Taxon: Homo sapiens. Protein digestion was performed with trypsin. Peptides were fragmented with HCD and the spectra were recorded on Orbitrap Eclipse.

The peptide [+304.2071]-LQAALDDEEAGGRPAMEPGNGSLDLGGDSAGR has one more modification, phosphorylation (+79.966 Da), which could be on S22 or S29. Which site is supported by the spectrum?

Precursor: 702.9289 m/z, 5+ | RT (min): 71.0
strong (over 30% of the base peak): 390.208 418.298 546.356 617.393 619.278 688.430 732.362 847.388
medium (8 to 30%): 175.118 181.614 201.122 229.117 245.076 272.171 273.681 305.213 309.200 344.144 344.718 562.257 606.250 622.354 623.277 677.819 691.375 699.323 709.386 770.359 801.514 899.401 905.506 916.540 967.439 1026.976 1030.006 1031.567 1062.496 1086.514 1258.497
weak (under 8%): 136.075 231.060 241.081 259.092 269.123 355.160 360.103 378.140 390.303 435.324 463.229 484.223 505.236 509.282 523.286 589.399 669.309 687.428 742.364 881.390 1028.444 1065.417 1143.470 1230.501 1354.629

S22 carries the modification: [+304.2071]-LQAALDDEEAGGRPAMEPGNGS[+79.9663]LDLGGDSAGR. Modification at S22 explains y_4 at 390.208, y_7 at 619.278 and y_8 at 732.362; modification at S29 does not.

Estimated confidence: confident
Fragment annotation: 175.118 y_1, 201.122 internal LD-CO, 229.117 internal LD, 231.060 internal DD, 241.081 internal EE-H2O, 245.076 internal DE, 259.092 internal EE, 269.123 internal PGN, 305.213 intact tag, 344.144 internal LDD, 360.103 internal DDE, 390.208 y_4, 390.303 a_1, 418.298 b_1, 505.236 y_5, 546.356 b_2, 562.257 y_6, 589.399 a_3, 617.393 b_3, 619.278 y_7, 677.819 y_15-H3PO4 2+, 688.430 b_4, 699.323 precursor-H2O 5+, 732.362 y_8, 801.514 b_5, 847.388 y_9, 916.540 b_6, 1026.976 y_22-H3PO4 2+, 1030.006 b_17 2+, 1031.567 b_7, 1062.496 y_23-H3PO4 2+, 1086.514 y_12-H3PO4, 1354.629 y_15-H3PO4